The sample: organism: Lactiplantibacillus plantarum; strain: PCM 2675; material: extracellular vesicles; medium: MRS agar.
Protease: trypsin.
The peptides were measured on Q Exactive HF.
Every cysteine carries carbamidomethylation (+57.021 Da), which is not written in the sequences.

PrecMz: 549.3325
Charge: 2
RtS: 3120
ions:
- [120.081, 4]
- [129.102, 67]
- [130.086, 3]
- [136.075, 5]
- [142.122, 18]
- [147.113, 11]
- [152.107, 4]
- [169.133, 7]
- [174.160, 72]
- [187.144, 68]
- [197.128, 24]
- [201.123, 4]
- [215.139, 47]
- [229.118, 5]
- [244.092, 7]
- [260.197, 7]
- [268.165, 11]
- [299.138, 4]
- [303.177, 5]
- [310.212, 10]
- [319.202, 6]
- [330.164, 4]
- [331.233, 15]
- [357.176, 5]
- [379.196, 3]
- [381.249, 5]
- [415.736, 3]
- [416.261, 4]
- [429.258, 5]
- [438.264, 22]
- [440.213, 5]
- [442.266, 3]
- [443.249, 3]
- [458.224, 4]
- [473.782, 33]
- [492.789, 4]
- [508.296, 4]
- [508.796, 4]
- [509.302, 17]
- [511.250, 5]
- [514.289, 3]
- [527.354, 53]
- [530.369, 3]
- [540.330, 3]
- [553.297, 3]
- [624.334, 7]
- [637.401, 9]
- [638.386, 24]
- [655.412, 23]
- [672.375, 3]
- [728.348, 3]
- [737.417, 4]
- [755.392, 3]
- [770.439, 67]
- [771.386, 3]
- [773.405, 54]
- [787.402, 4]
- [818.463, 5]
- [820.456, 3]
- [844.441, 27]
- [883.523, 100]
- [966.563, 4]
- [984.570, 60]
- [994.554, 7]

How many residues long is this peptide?
10 residues in total.

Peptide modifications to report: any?
Nope.

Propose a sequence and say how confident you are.
ITLDQPVALK, probability 0.90; else ITLDQPVAIK, probability 0.05

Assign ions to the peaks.
| m/z | ion |
|---|---|
| 129.102 | y1-H2O |
| 130.086 | y1-NH3 |
| 147.113 | y1 |
| 187.144 | a2 |
| 197.128 | b2-H2O |
| 201.123 | internal-LD-CO |
| 215.139 | b2 |
| 229.118 | internal-LD |
| 244.092 | internal-DQ |
| 260.197 | y2 |
| 268.165 | internal-PVA |
| 310.212 | b3-H2O |
| 330.164 | internal-TLD |
| 331.233 | y3 |
| 357.176 | internal-LDQ |
| 381.249 | internal-PVAL |
| 440.213 | internal-DQPV |
| 442.266 | y8^2 |
| 443.249 | b4 |
| 458.224 | internal-TLDQ |
| 492.789 | y9^2 |
| 527.354 | y5 |
| 540.330 | precursor-H2O^2 |
| 553.297 | b5-H2O |
| 638.386 | y6-NH3 |
| 655.412 | y6 |
| 770.439 | y7 |
| 820.456 | b8-H2O |
| 883.523 | y8 |
| 966.563 | y9-H2O |
| 984.570 | y9 |

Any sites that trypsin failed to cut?
There are none.

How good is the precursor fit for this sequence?
The calculated m/z comes out at 549.3319, for an error of +1.1 ppm.